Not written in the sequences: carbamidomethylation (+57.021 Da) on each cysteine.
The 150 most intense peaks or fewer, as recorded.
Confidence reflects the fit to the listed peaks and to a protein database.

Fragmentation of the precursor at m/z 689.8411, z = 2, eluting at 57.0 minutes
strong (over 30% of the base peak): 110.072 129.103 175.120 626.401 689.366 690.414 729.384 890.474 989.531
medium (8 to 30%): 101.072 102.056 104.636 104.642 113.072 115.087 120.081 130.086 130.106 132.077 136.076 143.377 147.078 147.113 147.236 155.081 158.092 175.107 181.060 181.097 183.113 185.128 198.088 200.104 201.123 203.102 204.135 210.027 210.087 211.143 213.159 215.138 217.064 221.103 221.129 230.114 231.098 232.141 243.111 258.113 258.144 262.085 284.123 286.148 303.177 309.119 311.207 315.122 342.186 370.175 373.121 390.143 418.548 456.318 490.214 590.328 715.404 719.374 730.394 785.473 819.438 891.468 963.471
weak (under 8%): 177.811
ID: M[Oxidation]NQVATQSSLAGR
Chance of being right: 0.99
Mods: oxidation on M1 | Formula: C54H95N19O21S | Monoisotopic mass: 1377.6671 Da | Error: +0.4 ppm | Intensity explained: 23% | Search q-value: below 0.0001 | Order not shown by the fragments: M1-N2, T6-Q7, S8-L10
Peaks accounted for: [(101.072, "imm. Q"), (158.092, "y(1)-NH3"), (175.120, "y(1)"), (198.088, "b(2)-CH4SO"), (232.141, "y(2)"), (262.085, "b(2)"), (286.148, "y(3)-NH3"), (303.177, "y(3)"), (373.121, "b(3)-NH3"), (390.143, "b(3)"), (590.328, "y(6)"), (819.438, "y(8)"), (890.474, "y(9)"), (989.531, "y(10)")]

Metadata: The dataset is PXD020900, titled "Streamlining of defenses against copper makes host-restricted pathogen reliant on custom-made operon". Species of origin: Bordetella bronchiseptica. Digestion of the proteins employed trypsin. Acquisition instrument: Q Exactive.